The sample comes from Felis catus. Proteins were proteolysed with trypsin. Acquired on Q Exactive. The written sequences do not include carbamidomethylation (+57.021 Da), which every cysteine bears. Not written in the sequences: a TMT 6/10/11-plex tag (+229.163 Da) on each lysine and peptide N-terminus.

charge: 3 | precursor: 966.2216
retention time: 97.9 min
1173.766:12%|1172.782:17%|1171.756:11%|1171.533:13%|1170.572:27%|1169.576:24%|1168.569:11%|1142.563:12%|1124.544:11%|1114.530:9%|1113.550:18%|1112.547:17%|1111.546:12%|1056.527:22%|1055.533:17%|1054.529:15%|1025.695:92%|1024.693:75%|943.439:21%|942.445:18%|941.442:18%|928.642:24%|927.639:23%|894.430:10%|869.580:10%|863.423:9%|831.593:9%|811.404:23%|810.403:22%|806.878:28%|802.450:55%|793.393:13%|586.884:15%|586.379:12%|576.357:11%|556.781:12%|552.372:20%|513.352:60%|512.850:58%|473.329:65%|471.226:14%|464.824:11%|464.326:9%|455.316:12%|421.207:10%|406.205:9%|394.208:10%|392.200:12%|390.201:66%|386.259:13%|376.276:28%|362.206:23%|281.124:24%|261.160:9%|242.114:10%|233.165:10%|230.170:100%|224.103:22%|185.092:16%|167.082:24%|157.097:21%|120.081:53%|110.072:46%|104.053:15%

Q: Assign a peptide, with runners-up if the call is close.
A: {"CPPPEMLGGPSIFIFPPKPK": 0.99}

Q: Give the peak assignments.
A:
230.170 → whole tag
1025.695 → y5+i
1024.693 → y5
390.201 → b1
473.329 → y2
513.352 → y5(2+)+i
512.850 → y5(2+)
120.081 → Imm-F
376.276 → y1
928.642 → y4+i
362.206 → a1
927.639 → y4
811.404 → b5+i
1056.527 → b7+2i
810.403 → b5
224.103 → internal GPS-18
943.439 → b6+2i
552.372 → internal PPK
942.445 → b6+i
941.442 → b6
1055.533 → b7+i
1054.529 → b7
104.053 → Imm-M
586.884 → y6(2+)+i
471.226 → internal PEML
1111.546 → b8
455.316 → y2-18
586.379 → y6(2+)
1171.756 → y6
1168.569 → b9
421.207 → internal PPPE
242.114 → internal GPS
464.326 → y4(2+)

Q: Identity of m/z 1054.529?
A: Ion: b7. m/z: 1054.529. Corresponds to the first 7 residues (CPPPEML), charge 1+.

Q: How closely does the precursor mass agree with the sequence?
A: The calculated m/z equals 966.2194; accordingly, the error equals +2.3 ppm.

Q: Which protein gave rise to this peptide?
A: Ig-like domain-containing protein (A0ABI7Y1J8), residues 251 to 270; number of other genes with the same peptide: 14.

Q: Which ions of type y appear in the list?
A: y1, y2, y4, y5 and y6.